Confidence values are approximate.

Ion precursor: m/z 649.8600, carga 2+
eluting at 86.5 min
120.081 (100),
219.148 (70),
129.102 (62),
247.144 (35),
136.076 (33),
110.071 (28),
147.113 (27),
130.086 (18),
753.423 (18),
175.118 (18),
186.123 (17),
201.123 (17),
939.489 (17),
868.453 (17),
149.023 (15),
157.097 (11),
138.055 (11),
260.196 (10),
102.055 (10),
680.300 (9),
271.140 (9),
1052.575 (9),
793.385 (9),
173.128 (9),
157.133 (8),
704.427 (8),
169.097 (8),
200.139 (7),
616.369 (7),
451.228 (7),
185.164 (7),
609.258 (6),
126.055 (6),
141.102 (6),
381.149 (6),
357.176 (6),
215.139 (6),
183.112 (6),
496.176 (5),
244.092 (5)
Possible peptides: {"FVLAN[Deamidated]HQDLLK": "near certain"}
PTMs: deamidation on N5
Precursor error: +1.9 ppm
Protein: ATP synthase subunit alpha (G4VLJ0)
Species: Schistosoma mansoni
Measured neutral mass: 1297.705 Da
Ions assigned:
147.11  y_1 +K
260.20  y_2 +L
616.37  y_5 +QDL
753.42  y_6 +H
868.45  y_7 +N[Deamidated]
939.49  y_8 +A
1052.58  y_9 +L
247.14  b_2 +FV
129.10  y_1-H2O
130.09  y_1-NH3
219.15  a_2
244.09  internal QD
357.18  internal QDL
381.15  internal N[Deamidated]HQ
496.18  internal N[Deamidated]HQD
110.07  immonium H
120.08  immonium F

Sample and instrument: Material from Schistosoma mansoni was analysed. enzyme=trypsin.